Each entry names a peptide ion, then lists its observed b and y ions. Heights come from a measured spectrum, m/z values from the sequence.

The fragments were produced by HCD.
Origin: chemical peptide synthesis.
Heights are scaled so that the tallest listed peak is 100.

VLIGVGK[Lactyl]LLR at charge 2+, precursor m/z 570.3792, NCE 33
175.119 7 y_1
213.160 42 b_2
288.203 3 y_2
326.244 2 b_3
329.716 1 y_5 2+
379.250 3 y_6 2+
383.265 4 b_4
401.287 4 y_3
407.761 1 y_7 2+
464.303 4 y_8 2+
482.334 1 b_5
601.403 4 y_4
658.425 41 y_5
739.471 1 b_7
757.493 14 y_6
814.515 100 y_7
927.599 71 y_8
1040.683 5 y_9

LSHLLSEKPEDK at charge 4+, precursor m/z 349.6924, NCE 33
147.113 25 y_1
201.123 4 b_2
244.621 18 y_4 2+
262.140 70 y_2
338.182 100 b_3
391.182 17 y_3
399.215 3 y_10 3+
416.706 11 y_7 2+
428.226 3 y_11 3+
451.266 18 b_4
473.248 4 y_8 2+
488.235 100 y_4
598.320 4 y_10 2+
616.330 17 y_5
832.405 16 y_7
945.489 3 y_8

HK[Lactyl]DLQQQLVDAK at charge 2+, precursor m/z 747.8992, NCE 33
147.113 100 y_1
218.150 74 y_2
333.177 75 y_3
337.198 12 y_6 2+
338.182 100 b_2
411.709 30 b_6 2+
432.245 61 y_4
453.209 29 b_3
475.738 26 b_7 2+
532.280 17 b_8 2+
545.329 27 y_5
566.293 41 b_4
679.370 31 y_11 2+
694.352 45 b_5
822.410 32 b_6
950.469 43 b_7
1042.589 19 y_9
1063.553 28 b_8
1157.616 48 y_10
1162.621 18 b_9
1277.648 43 b_10
1357.732 25 y_11

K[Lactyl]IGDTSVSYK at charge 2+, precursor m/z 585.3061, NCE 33
147.113 12 y_1
310.176 8 y_2
314.207 8 b_2
371.229 1 b_3
397.208 23 y_3
486.256 22 b_4
496.277 4 y_4
583.309 4 y_5
587.304 1 b_5
684.356 14 y_6
799.383 6 y_7
856.405 100 y_8
969.489 18 y_9

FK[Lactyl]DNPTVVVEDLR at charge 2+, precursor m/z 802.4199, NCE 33
175.119 100 y_1
288.203 76 y_2
348.192 26 b_2
403.230 9 y_3
463.219 24 b_3
532.273 5 y_4
577.262 4 b_4
631.341 17 y_5
730.409 31 y_6
829.478 13 y_7
930.525 15 y_8
1027.578 70 y_9
1141.621 26 y_10
1256.648 62 y_11